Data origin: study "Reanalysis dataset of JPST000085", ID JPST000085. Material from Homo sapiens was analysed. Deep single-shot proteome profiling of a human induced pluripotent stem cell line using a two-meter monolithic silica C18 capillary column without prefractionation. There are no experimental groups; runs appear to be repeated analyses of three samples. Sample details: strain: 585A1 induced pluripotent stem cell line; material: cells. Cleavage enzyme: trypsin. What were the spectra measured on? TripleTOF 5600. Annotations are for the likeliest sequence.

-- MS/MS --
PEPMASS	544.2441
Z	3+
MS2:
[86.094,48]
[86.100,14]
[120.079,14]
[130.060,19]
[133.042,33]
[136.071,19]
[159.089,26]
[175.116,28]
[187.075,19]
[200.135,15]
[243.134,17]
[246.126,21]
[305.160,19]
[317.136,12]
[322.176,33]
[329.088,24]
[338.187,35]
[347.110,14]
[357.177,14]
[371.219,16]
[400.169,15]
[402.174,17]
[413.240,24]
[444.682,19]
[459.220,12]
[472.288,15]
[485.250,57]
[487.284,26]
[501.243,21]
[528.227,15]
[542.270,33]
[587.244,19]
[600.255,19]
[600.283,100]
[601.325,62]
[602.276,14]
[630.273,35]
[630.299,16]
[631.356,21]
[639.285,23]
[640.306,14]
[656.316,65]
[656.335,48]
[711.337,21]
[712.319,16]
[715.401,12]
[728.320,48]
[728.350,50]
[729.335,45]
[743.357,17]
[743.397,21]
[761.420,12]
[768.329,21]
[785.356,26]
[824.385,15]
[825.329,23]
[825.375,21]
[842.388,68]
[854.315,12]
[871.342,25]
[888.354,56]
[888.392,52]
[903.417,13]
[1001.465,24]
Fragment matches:
y1+ +R 175.116
y2+ +Y 338.187
y3+ +F 485.250
y3++ 243.134
y4+ +D 600.283
y5+ +Q 728.350
y6+ +C[+57.0215] 888.354
y6++ 444.682
y7+ +L 1001.465
y7++ 501.243
b4+ 413.240
b6+ +GC[+57.0215] 630.299
b7+ +L 743.397
b8+ +C[+57.0215] 903.417
y6-NH3+ 871.342
internal GLEG 357.177
imm(L/I) 86.094
imm(F) 120.079
Leading candidate: IGLEGC[+57.0215]LC[+57.0215]QDFYR
Confidence in the match: 90%
Precursor mass error: -10.7 ppm
Bonds covered: 8 of 12
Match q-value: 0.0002
Protein: Cleavage and polyadenylation specificity factor subunit 2 (CPSF2, Q9P2I0)
Taxon: Homo sapiens
Measured neutral mass: 1629.710 Da
Residues the ladder does not order: I1-E4, G5-C6